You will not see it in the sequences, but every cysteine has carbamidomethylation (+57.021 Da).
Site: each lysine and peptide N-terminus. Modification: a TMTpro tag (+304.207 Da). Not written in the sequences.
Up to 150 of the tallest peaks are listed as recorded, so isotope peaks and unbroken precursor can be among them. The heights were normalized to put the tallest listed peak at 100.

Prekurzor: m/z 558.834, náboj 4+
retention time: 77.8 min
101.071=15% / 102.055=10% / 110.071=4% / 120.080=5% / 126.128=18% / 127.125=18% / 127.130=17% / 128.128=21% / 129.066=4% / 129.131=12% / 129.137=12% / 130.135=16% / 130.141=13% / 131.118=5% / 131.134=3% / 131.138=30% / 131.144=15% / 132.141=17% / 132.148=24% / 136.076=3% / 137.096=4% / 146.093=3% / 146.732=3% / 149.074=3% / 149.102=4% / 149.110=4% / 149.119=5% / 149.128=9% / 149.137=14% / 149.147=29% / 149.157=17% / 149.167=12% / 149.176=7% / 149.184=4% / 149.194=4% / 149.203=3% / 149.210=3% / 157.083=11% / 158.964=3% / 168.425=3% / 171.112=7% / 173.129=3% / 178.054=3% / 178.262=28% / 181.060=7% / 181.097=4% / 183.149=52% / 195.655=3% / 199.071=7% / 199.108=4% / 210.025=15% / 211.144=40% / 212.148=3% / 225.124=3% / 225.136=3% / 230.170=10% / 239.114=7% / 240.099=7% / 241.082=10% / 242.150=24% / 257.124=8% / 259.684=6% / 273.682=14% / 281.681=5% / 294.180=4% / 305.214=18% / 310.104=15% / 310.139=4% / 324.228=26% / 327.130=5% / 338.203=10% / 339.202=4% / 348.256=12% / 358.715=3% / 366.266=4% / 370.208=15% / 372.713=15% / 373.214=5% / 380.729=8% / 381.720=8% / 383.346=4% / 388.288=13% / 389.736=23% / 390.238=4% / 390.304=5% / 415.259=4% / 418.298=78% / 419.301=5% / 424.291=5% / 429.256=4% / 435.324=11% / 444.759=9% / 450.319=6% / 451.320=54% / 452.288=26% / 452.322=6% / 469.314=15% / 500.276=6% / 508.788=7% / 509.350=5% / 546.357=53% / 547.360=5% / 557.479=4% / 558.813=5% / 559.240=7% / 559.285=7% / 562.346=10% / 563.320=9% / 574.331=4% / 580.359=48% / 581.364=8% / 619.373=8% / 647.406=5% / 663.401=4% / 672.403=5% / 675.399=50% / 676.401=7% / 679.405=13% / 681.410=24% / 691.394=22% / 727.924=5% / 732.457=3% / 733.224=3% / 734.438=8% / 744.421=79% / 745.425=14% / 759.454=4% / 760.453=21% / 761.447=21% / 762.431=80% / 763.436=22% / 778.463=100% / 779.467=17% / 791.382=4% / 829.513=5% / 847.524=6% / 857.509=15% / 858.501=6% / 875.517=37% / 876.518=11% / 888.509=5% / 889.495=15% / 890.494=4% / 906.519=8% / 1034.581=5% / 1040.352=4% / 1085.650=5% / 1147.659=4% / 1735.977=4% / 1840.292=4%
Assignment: LQESLPILQQPTEK [firm, 99%]
Modifications: only the fixed ones
Calculated mass: 2231.3022 Da
Share of listed intensity explained: 69%
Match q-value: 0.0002
Protein: Perilipin-3 (Plin3, Q9DBG5)
Organism: Mus musculus
Observed mass: 2231.307 Da
Order not shown by the fragments: P6-I7
Fragment matches: 778.463 (y4), 762.431 (b4), 744.421 (b4-H2O), 418.298 (b1), 451.320 (y1), 546.357 (b2), 183.149 (int. LP-CO), 675.399 (b3), 580.359 (y2), 211.144 (int. LP), 875.517 (b5), 131.138 (tag reporter), 324.228 (int. LPI), 452.288 (int. PILQ), 681.410 (y3), 132.148 (tag reporter), 242.150 (int. LQ), 389.736 (y4^2), 763.436 (b4 iso1), 760.453 (y4-H2O), 128.128 (tag reporter), 305.214 (whole tag), 127.125 (tag reporter), 126.128 (tag reporter), 127.130 (tag reporter), 779.467 (y4 iso1), 132.141 (tag reporter), 130.135 (tag reporter), 857.509 (b5-H2O), 370.208 (int. LQQ), 101.071 (Q immonium), 131.144 (tag reporter), 889.495 (y5-NH3), 745.425 (b4-H2O iso1), 679.405 (y9^2), 130.141 (tag reporter), 129.131 (tag reporter), 129.137 (tag reporter), 876.518 (b5 iso1), 102.055 (E immonium), 444.759 (y5-H2O^2), 380.729 (y4-H2O^2), 734.438 (a4), 581.364 (y2 iso1), 257.124 (int. QQ), 906.519 (y5), 676.401 (b3 iso1), 508.788 (y6-H2O^2), 171.112 (int. PT-CO), 847.524 (a5), 452.322 (y1 iso1), 547.360 (b2 iso1), 888.509 (y5-H2O), 647.406 (a3), 281.681 (y2-H2O^2), 390.304 (a1), 1085.650 (b7), 1034.581 (y6), 419.301 (b1 iso1), 663.401 (y3-H2O), 1147.659 (y7), 890.494 (y5-NH3 iso1), 181.097 (int. PT-H2O), 390.238 (y11^4), 574.331 (y7^2), 199.108 (int. PT), 212.148 (int. LP iso1), 131.134 (tag reporter)

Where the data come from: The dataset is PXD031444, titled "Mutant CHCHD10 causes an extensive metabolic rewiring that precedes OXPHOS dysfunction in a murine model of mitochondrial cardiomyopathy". The sample analysed here came from Mus musculus. Recorded for this sample: material: heart. The peptides come from proteins digested with trypsin. Instrument and fragmentation method: Orbitrap Fusion Lumos, HCD.